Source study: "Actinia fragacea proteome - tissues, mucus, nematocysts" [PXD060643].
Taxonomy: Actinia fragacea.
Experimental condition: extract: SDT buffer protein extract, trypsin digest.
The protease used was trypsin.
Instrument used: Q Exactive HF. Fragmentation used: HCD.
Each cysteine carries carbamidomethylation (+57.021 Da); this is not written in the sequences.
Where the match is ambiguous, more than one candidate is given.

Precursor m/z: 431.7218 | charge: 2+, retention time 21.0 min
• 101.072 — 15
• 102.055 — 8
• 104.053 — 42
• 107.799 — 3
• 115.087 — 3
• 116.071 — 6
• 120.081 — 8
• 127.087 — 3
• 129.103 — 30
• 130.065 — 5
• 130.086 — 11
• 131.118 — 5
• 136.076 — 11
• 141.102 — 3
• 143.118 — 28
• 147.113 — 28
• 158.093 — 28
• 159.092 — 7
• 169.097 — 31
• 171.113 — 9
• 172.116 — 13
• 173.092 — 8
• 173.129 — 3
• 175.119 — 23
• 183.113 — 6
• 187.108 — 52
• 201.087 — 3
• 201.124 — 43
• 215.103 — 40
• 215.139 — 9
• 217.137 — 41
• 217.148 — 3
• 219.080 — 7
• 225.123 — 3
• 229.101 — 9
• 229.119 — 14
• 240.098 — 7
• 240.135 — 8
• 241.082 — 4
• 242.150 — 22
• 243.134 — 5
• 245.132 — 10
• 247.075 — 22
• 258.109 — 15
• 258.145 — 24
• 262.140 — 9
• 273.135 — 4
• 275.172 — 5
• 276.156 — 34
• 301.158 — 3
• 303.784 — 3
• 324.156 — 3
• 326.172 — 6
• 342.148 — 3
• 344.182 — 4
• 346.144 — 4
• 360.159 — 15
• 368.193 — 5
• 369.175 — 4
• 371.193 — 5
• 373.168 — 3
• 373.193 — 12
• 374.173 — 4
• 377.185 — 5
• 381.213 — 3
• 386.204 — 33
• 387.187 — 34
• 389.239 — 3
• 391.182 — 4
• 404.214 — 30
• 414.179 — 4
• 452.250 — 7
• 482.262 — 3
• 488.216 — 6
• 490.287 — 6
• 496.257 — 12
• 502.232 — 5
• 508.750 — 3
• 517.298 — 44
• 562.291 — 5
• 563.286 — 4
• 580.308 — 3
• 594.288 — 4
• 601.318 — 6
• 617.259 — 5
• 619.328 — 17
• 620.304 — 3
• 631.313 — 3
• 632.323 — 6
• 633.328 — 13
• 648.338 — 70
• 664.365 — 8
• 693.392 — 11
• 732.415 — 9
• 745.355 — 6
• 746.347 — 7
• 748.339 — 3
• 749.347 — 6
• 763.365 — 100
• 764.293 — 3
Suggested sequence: VDMLQEK
Match confidence: very high, 99%
Modified residues: none; Chemical formula: C36H63N9O13S; Precursor mass error: +2.8 ppm; Intensity explained: 60%; Backbone bonds with an ion: 6 of 6; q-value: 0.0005; Protein: Tetraspanin (LOC116307442, A0A6P8J6P9); Position in protein: 137-143; Observed mass: 861.429 Da; Cleavage: one end was not made by the enzyme; Order not fixed by the main ion series: none
Fragment ions: 101.072 = immonium Q, 102.055 = immonium E, 104.053 = immonium M, 129.103 = y1-H2O, 130.086 = y1-NH3, 147.113 = y1, 187.108 = a2, 215.103 = b2, 217.137 = internal ML-CO, 219.080 = internal DM-CO, 240.098 = internal QE-H2O, 242.150 = internal LQ, 245.132 = internal ML, 247.075 = internal DM, 258.109 = internal QE, 258.145 = y2-H2O, 276.156 = y2, 346.144 = b3, 360.159 = internal DML, 371.193 = internal LQE, 373.193 = internal MLQ, 386.204 = y3-H2O, 387.187 = y3-NH3, 404.214 = y3, 488.216 = internal DMLQ, 502.232 = internal MLQE, 517.298 = y4, 631.313 = y5-NH3, 648.338 = y5, 745.355 = y6-H2O, 763.365 = y6